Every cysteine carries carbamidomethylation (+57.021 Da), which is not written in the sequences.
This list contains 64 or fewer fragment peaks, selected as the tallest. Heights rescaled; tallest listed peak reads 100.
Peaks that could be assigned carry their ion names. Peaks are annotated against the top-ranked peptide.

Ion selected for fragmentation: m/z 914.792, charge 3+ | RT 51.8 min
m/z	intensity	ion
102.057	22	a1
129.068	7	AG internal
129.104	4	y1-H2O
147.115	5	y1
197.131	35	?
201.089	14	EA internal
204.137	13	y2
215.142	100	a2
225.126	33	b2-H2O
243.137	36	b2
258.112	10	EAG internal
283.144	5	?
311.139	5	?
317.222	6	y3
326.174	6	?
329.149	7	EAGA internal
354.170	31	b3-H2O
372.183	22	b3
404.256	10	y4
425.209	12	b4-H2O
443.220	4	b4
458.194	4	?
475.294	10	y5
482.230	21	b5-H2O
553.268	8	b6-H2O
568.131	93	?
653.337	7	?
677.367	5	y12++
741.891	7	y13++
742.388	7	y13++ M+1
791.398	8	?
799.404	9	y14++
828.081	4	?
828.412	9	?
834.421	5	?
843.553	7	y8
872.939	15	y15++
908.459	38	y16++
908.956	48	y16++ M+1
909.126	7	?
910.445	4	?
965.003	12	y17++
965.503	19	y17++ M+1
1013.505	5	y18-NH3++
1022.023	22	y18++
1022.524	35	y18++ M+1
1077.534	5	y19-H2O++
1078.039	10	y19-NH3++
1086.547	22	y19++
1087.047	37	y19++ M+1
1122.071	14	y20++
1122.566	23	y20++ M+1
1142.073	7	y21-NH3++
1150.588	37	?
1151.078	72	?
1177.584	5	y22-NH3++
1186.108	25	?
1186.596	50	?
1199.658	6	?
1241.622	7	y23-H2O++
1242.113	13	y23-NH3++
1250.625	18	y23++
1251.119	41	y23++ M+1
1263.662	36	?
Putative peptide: EIEAGAENIAFDEHEEDRIVASIGK
Confidence: near certain
Other contenders: nothing close
Mods: none; Calculated monoisotopic mass: 2741.3144 Da; Intensity explained: 66%; Cleavages seen: 18 of 24; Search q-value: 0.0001; Taxon: Carnobacterium maltaromaticum; Observed mass: 2741.354 Da; Stretches of unproven order: E1-I2, H14-D17, R18-V20

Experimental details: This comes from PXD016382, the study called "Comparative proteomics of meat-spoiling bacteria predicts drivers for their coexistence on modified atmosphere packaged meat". The sample: material: bacterial cells; medium: meat simulation medium; time: exponential growth phase. Enzyme: trypsin. Spectra were acquired by HCD fragmentation; the instrument was Q Exactive HF-X.